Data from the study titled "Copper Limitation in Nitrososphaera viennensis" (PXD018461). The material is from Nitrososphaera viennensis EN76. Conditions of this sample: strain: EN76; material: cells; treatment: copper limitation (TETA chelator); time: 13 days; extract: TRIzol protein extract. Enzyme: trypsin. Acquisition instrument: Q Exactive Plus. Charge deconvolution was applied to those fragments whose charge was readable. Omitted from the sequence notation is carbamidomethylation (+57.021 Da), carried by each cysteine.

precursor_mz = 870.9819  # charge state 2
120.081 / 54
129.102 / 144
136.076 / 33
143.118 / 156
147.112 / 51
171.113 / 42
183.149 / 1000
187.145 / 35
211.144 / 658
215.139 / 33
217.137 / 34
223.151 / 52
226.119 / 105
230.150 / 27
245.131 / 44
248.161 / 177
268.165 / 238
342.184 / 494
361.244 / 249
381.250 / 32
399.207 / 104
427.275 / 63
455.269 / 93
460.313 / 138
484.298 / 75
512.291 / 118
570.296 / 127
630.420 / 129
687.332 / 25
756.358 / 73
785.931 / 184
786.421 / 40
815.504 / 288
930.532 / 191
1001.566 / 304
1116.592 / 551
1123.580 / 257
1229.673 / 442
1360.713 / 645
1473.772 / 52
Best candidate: GIPIMLDADGQGLVLTK (very high)
Elemental formula: C77H133N19O24S | Theoretical neutral mass: 1739.9492 Da | Share of listed intensity explained: 89% | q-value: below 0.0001 | From protein: Putative subtilase family protein (NVIE_029250, A0A060HNZ2) | Position in protein: 214-230 | Observed mass: 1739.949 Da | Stretches of unproven order: G1-I2, G10-Q11, G12-L13
Ions assigned:
120.081 / 54 "unknown"
129.102 / 144 "y1-H2O"
136.076 / 33 "unknown"
143.118 / 156 "a2"
147.112 / 51 "y1"
171.113 / 42 "b2"
183.149 / 1000 "IP-CO internal"
187.145 / 35 "LT-CO internal"
211.144 / 658 "IP internal"
215.139 / 33 "LT internal"
217.137 / 34 "IM-CO internal"
223.151 / 52 "unknown"
226.119 / 105 "unknown"
230.150 / 27 "y2-H2O"
245.131 / 44 "IM internal"
248.161 / 177 "y2"
268.165 / 238 "b3"
342.184 / 494 "PIM internal"
361.244 / 249 "y3"
381.250 / 32 "b4"
399.207 / 104 "unknown"
427.275 / 63 "unknown"
455.269 / 93 "IPIM internal"
460.313 / 138 "y4"
484.298 / 75 "a5"
512.291 / 118 "b5"
570.296 / 127 "PIMLD internal"
630.420 / 129 "y6"
687.332 / 25 "unknown"
756.358 / 73 "unknown"
785.931 / 184 "y15++"
786.421 / 40 "unknown"
815.504 / 288 "y8"
930.532 / 191 "y9"
1001.566 / 304 "y10"
1116.592 / 551 "y11"
1123.580 / 257 "unknown"
1229.673 / 442 "y12"
1360.713 / 645 "y13"
1473.772 / 52 "unknown"